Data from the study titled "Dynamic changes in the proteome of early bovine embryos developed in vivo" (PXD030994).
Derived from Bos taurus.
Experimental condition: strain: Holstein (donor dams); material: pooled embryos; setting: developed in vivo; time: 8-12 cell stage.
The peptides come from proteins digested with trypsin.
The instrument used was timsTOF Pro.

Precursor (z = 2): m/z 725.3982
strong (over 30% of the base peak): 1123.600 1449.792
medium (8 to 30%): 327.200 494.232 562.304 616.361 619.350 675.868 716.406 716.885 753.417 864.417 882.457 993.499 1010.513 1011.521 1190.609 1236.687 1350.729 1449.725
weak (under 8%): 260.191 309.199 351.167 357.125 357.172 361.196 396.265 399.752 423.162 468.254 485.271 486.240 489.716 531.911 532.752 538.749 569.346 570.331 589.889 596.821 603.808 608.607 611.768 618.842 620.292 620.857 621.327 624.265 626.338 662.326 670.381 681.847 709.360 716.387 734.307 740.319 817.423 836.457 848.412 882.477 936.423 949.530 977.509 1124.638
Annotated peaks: 616.361 -> y5, 753.417 -> y6 +H, 882.457 -> y7 +E, 1010.513 -> y8 +Q, 1123.600 -> y9 +L, 562.304 -> y9++, 1236.687 -> y10 +L, 618.842 -> y10++, 1350.729 -> y11 +N, 675.868 -> y11++, 327.200 -> b3 +VNL, 1190.609 -> b10, 485.271 -> y4-H2O, 993.499 -> y8-NH3, 817.423 -> b7-NH3, 716.885 -> parent-NH3++, 1449.792 -> parent, 357.172 -> internal-LQD, 494.232 -> internal-HLQD, 1011.521 -> y8 isotope
Peptide: VNLLQEHLQDLK
Confidence: 0.99
Formula: C64H108N18O20 | Error: -11.6 ppm | Share of listed intensity explained: 59% | Backbone bonds with an ion: 8 of 11 | Source protein: Niban apoptosis regulator 1 (NIBAN1, F1N2F1) | Protein positions: 518-529 | Species: Bos taurus | Measured neutral mass: 1448.782 Da | Residues the ladder does not order: L8-D10, L11-K12